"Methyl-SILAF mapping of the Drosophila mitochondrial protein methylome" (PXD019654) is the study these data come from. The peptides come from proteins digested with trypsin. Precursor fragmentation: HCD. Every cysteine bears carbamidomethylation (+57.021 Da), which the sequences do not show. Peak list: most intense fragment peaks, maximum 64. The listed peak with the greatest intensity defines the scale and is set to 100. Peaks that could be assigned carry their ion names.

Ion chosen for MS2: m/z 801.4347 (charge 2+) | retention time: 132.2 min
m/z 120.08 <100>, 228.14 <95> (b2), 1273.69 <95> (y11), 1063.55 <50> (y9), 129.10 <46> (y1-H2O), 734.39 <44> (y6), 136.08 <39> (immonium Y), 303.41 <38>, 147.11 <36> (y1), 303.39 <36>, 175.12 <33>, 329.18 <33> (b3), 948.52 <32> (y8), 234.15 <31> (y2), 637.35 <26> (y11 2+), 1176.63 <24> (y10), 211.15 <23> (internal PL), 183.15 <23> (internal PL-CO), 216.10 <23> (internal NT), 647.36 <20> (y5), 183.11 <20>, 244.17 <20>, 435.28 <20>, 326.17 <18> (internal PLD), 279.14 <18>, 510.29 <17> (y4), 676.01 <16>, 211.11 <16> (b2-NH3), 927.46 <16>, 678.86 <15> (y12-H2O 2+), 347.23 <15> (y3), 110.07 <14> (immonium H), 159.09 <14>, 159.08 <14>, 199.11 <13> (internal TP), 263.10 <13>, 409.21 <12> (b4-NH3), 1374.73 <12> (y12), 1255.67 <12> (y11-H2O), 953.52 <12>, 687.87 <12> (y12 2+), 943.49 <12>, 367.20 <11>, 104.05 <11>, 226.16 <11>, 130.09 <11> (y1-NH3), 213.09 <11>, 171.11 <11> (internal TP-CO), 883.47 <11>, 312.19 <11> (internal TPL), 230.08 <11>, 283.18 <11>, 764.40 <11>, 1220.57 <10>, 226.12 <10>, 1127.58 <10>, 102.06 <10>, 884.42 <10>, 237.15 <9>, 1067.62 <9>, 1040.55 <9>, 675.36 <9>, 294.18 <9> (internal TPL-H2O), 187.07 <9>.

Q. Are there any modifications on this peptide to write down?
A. No, none.

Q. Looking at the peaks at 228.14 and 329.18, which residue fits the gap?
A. With a residue mass of 101.05, threonine (T) matches the gap of 101.04.

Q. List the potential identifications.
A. LNTPLDTLSHYLSK (0.99)

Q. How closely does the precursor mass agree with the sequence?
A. Theoretical m/z 801.4303; mass error +5.5 ppm.